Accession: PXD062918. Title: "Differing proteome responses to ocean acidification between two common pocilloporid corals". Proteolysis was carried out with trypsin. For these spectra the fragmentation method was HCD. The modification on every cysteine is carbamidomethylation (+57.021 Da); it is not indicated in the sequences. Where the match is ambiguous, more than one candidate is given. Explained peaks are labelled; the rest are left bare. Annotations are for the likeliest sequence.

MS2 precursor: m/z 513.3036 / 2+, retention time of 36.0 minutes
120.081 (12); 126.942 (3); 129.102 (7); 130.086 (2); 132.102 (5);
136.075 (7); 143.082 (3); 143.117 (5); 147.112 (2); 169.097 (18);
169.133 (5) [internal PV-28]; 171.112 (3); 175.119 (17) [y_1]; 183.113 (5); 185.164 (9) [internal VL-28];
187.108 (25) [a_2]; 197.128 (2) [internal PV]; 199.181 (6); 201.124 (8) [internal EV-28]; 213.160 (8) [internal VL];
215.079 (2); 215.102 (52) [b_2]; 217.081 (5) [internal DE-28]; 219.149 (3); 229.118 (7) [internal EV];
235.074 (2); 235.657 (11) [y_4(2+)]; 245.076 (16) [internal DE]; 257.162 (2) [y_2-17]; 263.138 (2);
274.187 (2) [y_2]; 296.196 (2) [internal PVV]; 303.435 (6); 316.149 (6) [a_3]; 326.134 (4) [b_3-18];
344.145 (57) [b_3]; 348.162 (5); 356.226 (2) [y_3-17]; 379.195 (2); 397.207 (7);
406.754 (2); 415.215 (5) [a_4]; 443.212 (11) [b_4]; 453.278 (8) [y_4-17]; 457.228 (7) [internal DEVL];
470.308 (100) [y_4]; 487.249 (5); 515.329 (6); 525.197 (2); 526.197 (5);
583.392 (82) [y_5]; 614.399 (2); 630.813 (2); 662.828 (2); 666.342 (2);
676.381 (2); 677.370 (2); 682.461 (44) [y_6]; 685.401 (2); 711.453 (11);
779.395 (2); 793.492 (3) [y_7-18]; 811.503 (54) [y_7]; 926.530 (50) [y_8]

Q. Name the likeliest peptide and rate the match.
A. VDEVLPVVR
Assignment confidence: 0.99

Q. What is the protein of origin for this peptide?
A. Golgi resident protein GCP60 (Acbd3, A0A2B4SQE8), residues 352 to 360.

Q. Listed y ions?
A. y1, y2, y4, y5, y6, y7 and y8.

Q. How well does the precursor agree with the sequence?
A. Against the calculated m/z of 513.3031, the error is +0.9 ppm.

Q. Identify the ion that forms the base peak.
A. The annotation at m/z 470.308 is y_4, which stands for the last 4 residues (PVVR), charge 1+.